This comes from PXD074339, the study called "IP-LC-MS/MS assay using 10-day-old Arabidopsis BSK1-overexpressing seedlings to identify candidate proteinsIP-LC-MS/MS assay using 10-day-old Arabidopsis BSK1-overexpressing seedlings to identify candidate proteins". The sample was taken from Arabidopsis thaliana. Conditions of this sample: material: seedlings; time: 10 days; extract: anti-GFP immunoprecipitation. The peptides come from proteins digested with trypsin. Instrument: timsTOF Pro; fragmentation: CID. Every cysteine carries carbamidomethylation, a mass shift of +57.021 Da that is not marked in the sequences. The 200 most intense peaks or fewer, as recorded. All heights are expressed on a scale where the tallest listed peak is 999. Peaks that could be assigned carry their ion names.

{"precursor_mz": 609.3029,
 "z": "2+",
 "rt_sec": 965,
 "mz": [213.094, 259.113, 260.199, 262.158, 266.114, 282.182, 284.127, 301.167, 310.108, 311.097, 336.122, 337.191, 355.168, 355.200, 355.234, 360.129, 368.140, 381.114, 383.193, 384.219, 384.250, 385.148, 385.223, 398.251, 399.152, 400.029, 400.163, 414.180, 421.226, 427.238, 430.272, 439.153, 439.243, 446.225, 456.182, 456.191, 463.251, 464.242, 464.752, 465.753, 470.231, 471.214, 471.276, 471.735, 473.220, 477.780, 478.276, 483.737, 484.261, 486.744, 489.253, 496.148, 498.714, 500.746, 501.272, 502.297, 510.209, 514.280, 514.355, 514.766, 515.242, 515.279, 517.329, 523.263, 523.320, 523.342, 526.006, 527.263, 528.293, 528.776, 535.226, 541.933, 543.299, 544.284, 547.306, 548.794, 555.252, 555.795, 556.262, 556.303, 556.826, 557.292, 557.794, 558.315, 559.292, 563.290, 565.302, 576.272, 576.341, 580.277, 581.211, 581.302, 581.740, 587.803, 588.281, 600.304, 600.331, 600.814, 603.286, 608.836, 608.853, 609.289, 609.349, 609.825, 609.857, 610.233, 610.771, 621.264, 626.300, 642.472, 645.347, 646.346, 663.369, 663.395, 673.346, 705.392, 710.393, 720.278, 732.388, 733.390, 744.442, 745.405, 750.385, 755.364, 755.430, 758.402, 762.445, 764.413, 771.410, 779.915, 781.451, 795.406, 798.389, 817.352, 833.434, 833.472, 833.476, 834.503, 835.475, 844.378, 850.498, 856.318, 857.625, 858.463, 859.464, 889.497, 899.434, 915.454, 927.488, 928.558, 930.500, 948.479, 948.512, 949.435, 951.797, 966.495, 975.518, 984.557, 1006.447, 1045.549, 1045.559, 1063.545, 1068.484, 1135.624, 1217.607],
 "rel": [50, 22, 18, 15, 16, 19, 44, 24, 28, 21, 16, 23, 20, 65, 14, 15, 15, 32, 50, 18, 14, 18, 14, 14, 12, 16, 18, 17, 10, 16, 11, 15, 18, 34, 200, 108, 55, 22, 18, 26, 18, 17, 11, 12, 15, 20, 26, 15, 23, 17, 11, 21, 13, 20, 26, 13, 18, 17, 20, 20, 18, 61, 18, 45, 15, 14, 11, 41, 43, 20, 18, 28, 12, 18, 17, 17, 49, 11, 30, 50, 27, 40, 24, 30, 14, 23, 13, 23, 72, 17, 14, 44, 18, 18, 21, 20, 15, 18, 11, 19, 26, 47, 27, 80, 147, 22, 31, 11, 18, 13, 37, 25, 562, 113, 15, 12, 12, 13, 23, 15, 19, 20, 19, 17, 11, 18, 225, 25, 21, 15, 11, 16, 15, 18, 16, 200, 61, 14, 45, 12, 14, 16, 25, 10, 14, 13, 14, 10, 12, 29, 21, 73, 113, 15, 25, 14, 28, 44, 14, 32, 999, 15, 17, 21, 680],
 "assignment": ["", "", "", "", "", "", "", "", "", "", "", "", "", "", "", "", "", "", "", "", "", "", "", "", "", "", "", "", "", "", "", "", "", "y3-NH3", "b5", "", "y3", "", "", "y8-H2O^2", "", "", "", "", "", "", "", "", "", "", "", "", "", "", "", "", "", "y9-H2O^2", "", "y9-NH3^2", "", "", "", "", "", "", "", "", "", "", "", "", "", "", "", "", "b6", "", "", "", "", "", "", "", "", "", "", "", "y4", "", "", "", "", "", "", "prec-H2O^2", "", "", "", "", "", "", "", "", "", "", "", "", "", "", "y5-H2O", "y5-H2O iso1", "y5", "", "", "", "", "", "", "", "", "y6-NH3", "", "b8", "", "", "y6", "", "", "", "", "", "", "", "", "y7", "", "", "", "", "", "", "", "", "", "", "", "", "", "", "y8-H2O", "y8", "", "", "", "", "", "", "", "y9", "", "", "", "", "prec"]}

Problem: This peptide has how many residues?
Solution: 11 residues long.

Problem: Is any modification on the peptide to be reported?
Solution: No, nothing to report.

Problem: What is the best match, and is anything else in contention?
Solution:
1. GDPDAVSICKR - 0.99

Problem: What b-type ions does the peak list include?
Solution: b5, b6 and b8.

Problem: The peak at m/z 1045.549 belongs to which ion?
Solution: At m/z 1045.549 the ion is y9, which denotes the last 9 residues (PDAVSICKR), charge 1+.